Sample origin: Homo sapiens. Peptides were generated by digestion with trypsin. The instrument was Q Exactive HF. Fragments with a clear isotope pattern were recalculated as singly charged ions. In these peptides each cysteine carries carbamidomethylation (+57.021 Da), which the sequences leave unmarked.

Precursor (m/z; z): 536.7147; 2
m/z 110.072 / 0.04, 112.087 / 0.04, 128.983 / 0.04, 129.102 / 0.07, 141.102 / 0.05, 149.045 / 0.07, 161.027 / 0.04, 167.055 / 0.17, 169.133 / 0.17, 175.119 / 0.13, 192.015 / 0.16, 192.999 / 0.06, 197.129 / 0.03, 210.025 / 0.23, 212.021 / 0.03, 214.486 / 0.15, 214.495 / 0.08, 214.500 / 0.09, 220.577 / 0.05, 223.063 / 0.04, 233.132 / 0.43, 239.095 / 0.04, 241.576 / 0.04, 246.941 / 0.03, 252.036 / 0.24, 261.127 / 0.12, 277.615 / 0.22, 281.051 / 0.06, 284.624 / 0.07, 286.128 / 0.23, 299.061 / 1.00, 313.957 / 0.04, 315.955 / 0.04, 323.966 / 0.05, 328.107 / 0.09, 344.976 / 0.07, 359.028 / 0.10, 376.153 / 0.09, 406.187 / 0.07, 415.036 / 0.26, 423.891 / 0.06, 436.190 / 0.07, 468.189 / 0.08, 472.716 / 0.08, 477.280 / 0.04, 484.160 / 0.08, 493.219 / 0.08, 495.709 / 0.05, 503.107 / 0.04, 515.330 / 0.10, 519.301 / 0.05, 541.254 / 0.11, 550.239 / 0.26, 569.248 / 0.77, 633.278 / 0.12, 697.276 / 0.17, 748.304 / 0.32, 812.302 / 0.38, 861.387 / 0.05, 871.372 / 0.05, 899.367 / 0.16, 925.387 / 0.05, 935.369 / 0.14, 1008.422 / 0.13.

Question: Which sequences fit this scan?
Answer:
- M[+15.9949]IDM[+15.9949]GSACR, very high

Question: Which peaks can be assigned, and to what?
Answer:
m/z 112.087: R-NH3 immonium
m/z 175.119: y1
m/z 197.129: b2-CH4SO
m/z 233.132: a2
m/z 261.127: b2
m/z 376.153: b3
m/z 406.187: y3
m/z 493.219: y4
m/z 550.239: y5
m/z 633.278: y6-CH4SO
m/z 697.276: y6
m/z 748.304: y7-CH4SO
m/z 812.302: y7
m/z 861.387: y8-CH4SO
m/z 925.387: y8

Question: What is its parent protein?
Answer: Kinesin-like protein KIF2C (KIF2C, Q99661), residues 448 to 456.

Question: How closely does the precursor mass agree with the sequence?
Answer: Calculated m/z: 536.7146; error: +0.1 ppm.

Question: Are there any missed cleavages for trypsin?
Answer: No.